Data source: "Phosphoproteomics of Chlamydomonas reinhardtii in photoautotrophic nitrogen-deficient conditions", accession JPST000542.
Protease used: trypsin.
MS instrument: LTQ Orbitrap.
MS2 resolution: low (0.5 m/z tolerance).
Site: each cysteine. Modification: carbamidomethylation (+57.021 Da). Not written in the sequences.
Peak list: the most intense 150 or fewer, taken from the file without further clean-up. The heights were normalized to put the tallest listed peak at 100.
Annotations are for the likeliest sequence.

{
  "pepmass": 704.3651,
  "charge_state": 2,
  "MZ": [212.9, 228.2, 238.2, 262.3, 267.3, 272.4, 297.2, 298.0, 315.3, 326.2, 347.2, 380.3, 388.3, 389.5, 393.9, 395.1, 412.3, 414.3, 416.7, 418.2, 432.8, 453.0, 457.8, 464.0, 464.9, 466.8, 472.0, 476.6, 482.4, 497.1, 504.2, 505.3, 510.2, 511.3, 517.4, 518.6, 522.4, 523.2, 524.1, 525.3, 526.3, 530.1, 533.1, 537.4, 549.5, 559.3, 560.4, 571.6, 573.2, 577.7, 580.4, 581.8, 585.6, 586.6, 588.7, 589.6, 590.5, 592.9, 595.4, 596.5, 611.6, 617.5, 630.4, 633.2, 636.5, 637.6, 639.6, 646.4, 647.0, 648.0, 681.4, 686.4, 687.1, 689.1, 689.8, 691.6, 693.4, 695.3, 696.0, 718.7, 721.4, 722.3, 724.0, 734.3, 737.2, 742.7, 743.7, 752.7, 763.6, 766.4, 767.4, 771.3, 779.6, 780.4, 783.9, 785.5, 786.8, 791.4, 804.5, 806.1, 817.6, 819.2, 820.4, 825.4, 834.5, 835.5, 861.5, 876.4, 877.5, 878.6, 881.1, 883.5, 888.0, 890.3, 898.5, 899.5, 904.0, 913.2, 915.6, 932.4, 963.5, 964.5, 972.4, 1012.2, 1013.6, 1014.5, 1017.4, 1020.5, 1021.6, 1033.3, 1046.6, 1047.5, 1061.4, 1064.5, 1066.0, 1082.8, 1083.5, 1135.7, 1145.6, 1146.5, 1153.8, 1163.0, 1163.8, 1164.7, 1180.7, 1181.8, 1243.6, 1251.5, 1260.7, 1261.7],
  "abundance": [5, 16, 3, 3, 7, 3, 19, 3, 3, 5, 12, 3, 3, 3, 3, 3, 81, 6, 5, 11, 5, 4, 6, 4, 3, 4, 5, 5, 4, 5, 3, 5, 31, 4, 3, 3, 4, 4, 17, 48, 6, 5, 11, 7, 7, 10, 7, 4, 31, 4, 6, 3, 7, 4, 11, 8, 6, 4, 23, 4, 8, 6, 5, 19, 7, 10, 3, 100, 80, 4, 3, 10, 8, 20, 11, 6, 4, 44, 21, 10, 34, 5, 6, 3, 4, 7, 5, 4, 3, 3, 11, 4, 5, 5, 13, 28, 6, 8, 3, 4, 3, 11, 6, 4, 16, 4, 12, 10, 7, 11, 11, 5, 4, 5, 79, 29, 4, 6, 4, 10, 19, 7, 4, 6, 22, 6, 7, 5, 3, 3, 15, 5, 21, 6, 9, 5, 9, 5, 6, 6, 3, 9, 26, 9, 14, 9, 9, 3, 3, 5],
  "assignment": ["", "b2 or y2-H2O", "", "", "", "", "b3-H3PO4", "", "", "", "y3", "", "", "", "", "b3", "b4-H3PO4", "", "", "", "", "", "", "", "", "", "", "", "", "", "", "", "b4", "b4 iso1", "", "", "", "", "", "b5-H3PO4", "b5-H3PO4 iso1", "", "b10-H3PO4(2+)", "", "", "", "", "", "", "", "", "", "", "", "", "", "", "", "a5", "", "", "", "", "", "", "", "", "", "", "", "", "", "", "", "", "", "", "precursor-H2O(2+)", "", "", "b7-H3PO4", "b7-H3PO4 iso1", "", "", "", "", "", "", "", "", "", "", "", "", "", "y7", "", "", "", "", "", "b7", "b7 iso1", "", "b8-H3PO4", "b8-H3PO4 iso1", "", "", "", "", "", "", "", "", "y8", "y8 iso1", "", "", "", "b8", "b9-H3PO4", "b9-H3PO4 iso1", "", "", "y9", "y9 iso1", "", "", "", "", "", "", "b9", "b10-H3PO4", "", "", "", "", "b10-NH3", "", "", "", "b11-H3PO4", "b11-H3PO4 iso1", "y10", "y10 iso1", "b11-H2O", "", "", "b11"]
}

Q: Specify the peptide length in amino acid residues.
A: Its length is 12 residues.

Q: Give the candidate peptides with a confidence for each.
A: RAS[Phospho]DIPVLETVK, probability 0.99

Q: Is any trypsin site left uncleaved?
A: n = 1; after R1.

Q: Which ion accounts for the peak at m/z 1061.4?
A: That's b9 at m/z 1061.4, in other words the first 9 residues (RASDIPVLE), charge 1+.

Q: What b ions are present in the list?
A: b3, b4, b7, b8, b9 and b11.

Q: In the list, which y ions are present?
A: y3, y7, y8, y9 and y10.